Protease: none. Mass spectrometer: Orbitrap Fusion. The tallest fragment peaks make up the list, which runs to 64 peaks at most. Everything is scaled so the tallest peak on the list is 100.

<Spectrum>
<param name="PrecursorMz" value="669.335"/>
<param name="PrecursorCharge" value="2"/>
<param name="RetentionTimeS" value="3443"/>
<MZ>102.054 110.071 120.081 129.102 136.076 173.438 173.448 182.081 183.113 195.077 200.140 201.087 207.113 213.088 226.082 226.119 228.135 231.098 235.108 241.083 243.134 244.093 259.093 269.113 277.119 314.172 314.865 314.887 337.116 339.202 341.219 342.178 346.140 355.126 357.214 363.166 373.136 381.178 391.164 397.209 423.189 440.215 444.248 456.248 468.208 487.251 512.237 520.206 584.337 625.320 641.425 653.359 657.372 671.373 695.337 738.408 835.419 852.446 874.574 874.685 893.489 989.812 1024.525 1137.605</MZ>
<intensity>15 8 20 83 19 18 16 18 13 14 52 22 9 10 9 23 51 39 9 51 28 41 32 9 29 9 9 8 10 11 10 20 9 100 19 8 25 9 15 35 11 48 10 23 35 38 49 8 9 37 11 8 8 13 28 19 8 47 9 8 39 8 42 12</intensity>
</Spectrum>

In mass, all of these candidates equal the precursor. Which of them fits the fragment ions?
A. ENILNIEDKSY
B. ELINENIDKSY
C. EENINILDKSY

C fits best.

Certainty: 99%
Interpreted peaks:
182.081  y1
269.113  y2
397.209  y3
512.237  y4
625.320  y5
738.408  y6
852.446  y7
259.093  b2
373.136  b3
835.419  y7-NH3
241.083  b2-H2O
355.126  b3-H2O
468.208  b4-H2O
695.337  b6-H2O
102.054  a1
231.098  a2
341.219  int(INI)
342.178  int(NIN)
357.214  int(LDK)
444.248  int(LDKS)
456.248  int(NILD)
136.076  imm Y